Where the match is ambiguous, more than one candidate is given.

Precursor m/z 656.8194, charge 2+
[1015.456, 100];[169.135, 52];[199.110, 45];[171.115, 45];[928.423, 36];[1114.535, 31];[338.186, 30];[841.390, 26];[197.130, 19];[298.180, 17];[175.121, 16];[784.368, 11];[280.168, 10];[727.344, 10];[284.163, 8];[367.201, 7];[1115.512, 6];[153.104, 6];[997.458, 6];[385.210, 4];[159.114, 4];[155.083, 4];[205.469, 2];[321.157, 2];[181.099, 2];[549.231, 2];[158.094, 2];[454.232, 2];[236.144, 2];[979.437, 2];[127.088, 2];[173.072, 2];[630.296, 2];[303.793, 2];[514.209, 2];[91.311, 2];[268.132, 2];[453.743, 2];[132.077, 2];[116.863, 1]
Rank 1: unknown
Observed mass: 1311.624 Da

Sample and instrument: Taxon: Borreliella burgdorferi.